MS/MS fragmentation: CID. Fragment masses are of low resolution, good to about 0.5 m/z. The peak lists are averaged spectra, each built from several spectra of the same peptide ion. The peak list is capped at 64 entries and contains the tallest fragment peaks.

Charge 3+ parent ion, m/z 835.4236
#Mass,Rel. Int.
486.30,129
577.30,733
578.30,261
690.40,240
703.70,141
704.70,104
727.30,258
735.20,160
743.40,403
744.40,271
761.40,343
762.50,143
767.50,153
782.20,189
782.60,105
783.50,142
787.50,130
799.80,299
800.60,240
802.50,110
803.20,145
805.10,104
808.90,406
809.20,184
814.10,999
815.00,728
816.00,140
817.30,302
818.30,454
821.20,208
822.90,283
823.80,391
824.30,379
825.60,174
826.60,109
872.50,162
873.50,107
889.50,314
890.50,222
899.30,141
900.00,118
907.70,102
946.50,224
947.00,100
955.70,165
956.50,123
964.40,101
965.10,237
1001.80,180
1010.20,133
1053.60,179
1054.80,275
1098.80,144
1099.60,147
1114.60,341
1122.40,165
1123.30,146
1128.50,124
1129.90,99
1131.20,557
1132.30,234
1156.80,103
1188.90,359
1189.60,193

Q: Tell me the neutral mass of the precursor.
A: The neutral mass is 2503.249 Da, from (m/z − 1.00728) × 3.

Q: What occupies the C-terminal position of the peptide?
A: K = lysine.

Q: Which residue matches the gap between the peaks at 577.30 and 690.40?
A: Gap 113.10: leucine or isoleucine (L/I), residue mass 113.08.

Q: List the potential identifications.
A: KDEIQLDQQM[Oxidation]NQQQALPVHPK [confident]

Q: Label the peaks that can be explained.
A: y5 577.30, y19++ or b19++ 1131.20, y7-H2O 743.40, y20++ 1188.90, y7 761.40, y8 889.50, y5 M+1 578.30, b6 727.30, y6 690.40, y8 M+1 890.50, b18-H2O++ 1053.60, b14++ or y8-NH3 872.50, y7 M+1 762.50, y17++ 1010.20, b4 486.30, b16++ 964.40